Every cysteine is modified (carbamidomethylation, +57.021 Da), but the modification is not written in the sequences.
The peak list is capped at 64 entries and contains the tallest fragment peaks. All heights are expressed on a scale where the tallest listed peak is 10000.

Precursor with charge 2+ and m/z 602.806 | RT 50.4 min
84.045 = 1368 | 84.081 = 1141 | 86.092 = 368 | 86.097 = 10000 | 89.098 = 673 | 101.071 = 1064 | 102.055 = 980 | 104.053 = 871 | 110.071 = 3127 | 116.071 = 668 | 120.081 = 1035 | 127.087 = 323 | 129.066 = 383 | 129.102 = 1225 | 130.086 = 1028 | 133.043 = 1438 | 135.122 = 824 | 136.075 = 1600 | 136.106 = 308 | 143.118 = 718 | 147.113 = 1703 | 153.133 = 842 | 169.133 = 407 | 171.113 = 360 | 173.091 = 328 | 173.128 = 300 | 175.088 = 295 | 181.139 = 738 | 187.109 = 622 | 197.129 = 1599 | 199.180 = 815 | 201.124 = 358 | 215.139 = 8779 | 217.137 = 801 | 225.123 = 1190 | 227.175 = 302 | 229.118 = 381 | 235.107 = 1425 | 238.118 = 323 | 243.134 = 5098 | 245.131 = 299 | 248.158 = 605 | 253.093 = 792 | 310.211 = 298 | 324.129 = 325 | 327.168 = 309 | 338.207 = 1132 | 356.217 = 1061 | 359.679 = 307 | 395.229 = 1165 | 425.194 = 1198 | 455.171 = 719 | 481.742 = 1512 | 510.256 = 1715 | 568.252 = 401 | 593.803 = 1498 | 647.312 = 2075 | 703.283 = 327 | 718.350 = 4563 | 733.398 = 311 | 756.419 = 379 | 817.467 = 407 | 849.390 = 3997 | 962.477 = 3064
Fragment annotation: 147.11 (y1); 248.16 (y2); 395.23 (y3); 510.26 (y4); 647.31 (y5); 718.35 (y6); 359.68 (y6++); 849.39 (y7); 962.48 (y8); 481.74 (y8++); 243.13 (b2); 356.22 (b3); 129.10 (y1-H2O); 130.09 (y1-NH3); 225.12 (b2-H2O); 338.21 (b3-H2O); 102.06 (a1); 215.14 (a2); 593.80 (p-H2O++); 199.18 (int LL-CO); 217.14 (int LM-CO); 227.18 (int LL); 245.13 (int LM); 253.09 (int HD); 324.13 (int AHD); 455.17 (int MAHD); 84.05 (immonium E-H2O); 84.08 (immonium K-NH3); 86.10 (immonium L/I); 104.05 (immonium M); 110.07 (immonium H); 120.08 (immonium F)
Candidate: ELLMAHDFTK
Confidence in the match: 99%
Molecular formula: C54H85N13O16S
Monoisotopic mass: 1203.5958 Da
Matched intensity: 76%
Protein: EH domain-containing protein 2 (EHD2, Q9NZN4)
Location: 361-370
Order taken from the database: E1-L2

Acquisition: Material from Homo sapiens was analysed. Sample conditions: strain: HCA2-hTert; material: primary fibroblasts; genotype: ATG7 knockout; treatment: heavy SILAC labeling (13C6 Arg, 13C6 Lys); time: 6 days of labeling; medium: SILAC MEM with 15% dialyzed FBS; setting: confluent quiescent culture. Fragmentation method: HCD.